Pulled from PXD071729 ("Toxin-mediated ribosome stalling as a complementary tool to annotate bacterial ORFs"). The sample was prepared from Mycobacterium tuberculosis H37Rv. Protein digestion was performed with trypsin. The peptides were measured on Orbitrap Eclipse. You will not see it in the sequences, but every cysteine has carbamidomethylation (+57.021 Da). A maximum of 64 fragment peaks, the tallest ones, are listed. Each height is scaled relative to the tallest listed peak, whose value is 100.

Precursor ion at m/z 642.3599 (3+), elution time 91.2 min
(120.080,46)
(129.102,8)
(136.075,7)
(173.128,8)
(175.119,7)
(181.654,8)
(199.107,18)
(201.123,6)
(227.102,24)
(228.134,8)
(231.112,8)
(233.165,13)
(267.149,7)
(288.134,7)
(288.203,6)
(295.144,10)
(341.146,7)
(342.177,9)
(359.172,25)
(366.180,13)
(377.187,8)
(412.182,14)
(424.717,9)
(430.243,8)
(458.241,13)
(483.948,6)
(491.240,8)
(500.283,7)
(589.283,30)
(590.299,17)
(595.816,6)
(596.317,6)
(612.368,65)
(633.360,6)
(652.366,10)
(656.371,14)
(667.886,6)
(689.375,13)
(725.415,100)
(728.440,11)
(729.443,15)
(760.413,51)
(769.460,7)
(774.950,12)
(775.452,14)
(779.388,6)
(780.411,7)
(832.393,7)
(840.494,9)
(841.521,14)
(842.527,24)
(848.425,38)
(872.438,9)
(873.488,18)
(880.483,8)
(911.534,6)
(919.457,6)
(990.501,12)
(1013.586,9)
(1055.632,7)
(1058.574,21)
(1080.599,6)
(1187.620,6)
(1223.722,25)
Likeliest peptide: AGFTVPEPLSLRPHYIK
Certainty: 0.90
Precursor mass error: +0.4 ppm
Intensity explained: 36%
Bonds covered: 4 of 16
Protein's organism: Mycobacterium tuberculosis
Neutral mass: 1924.058 Da
Residues the ladder does not order: A1-T4, P6-E7, P8-L9, S10-K17
Ion assignments: 120.080 -> Imm-F | 129.102 -> y1-H2O | 136.075 -> Imm-Y | 359.172 -> b4-H2O | 377.187 -> b4 | 458.241 -> b5-H2O | 612.368 -> y10++ | 667.886 -> y11-H2O++ | 725.415 -> y12++ | 774.950 -> y13++ | 775.452 -> y13++ isotope | 1013.586 -> y8 | 1223.722 -> y10
Likely interfering peptide: ASTLAAIGVPDLR [z=2] - 175.119 -> y1 | 288.203 -> y2 | 500.283 -> y4 | 656.371 -> y6 | 769.460 -> y7 | 840.494 -> y8 | 911.534 -> y9